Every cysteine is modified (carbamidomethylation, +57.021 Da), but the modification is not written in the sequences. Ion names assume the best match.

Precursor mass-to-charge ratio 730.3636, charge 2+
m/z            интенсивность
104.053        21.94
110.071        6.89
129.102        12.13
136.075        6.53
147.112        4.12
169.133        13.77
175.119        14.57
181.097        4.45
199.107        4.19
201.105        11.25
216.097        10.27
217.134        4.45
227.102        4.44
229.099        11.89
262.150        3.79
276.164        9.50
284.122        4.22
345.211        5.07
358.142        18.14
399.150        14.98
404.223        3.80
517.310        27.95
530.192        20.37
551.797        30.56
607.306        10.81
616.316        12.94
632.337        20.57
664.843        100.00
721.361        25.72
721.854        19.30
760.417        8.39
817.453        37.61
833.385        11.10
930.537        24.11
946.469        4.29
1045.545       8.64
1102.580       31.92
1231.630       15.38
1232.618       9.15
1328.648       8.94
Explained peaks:
ion	m/z
y1 +R	175.12
y2 +T	276.16
y3 +Q	404.22
y4 +I	517.31
y5 +D	632.34
y6 +K	760.42
y7 +G	817.45
y8 +L	930.54
y9 +D	1045.55
y10 +G	1102.58
y10^2	551.80
y11 +E	1231.63
y11^2	616.32
y12^2 +P	664.84
b2 +MP	229.10
b3 +E	358.14
b5 +GD	530.19
y11-18^2	607.31
a2	201.11
p-18^2	721.36
p-17^2	721.85
internal PE-28	199.11
internal PE	227.10
internal PEG	284.12
internal PEGD	399.15
immonium M	104.05
Top hit: MPEGDLGKDIQTR
Estimated probability: 0.99
Formula: C60H102N18O22S
Precursor error: -0.7 ppm
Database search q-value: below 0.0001
From protein: Eukaryotic translation initiation factor 5A (TRIADDRAFT_27257, B3RZU6)
Residues: 113-125
Residues the ladder does not order: none

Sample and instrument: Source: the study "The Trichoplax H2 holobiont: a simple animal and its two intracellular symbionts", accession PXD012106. Sample origin: Trichoplax sp. H2. The sample: material: whole animals. Enzyme: trypsin. Spectra from Q Exactive, fragmentation method HCD.